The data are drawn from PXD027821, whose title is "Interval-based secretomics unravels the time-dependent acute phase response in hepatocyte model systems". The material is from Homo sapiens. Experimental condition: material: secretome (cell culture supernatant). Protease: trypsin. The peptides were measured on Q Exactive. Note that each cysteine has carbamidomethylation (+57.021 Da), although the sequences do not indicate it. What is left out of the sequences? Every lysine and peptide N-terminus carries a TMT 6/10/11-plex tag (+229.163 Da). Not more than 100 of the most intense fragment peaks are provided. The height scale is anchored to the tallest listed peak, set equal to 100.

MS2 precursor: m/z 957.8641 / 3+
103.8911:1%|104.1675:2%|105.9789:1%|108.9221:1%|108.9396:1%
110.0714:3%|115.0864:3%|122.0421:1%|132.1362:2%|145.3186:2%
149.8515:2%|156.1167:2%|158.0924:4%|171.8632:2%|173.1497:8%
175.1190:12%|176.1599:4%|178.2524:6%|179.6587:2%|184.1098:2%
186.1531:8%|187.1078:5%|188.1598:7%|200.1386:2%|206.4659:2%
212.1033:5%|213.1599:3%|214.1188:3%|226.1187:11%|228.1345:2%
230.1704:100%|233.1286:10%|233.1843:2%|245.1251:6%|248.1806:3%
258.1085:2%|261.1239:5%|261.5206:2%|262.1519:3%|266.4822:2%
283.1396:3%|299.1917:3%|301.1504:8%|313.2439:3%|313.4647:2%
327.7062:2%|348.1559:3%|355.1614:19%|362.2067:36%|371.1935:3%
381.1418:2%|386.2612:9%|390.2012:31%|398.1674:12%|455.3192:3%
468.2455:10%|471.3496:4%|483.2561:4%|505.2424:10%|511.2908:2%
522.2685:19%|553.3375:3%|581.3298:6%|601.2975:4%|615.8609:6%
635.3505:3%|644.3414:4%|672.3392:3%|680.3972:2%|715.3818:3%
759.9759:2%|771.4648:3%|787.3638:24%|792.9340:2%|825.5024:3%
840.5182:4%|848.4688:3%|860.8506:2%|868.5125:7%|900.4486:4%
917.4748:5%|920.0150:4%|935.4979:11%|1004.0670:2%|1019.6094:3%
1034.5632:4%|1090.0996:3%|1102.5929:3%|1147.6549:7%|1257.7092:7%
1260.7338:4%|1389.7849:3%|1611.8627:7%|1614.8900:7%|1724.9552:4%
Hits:
- CPNADLKPQEILVSVNIPYSR: secure
Mods: only the fixed ones
Chemical formula: C122[13C]8H213N31[15N]2O37S
Monoisotopic mass: 2870.5730 Da
Share of listed intensity explained: 68%
Bonds covered: 16 of 20
Species: Homo sapiens
Order not fixed by the main ion series: P2-N3, P8-Q9, V15-N16, P18-Y19
Explained peaks: y1-17 (158.0924); y1 (175.1190); cleaved tag (230.1704); y2-17 (245.1251); y2 (262.1519); PNA internal (283.1396); SVN internal (301.1504); PYS internal (348.1559); PQE internal (355.1614); a1 (362.2067); QEI internal (371.1935); b1 (390.2012); PNAD internal (398.1674); y8^2 (468.2455); y4-17 (505.2424); y4 (522.2685); PQEIL internal (581.3298); b3 (601.2975); y5 (635.3505); a4 (644.3414); b4 (672.3392); PQEILV internal (680.3972); b5 (787.3638); y7 (848.4688); PNADLK internal (868.5125); b6 (900.4486); y8-18 (917.4748); y8 (935.4979); b14-17^2 (1004.0670); y9 (1034.5632); y10 (1147.6549); b7 (1257.7092); y11 (1260.7338); y12 (1389.7849); b10 (1611.8627); y14 (1614.8900); b11 (1724.9552)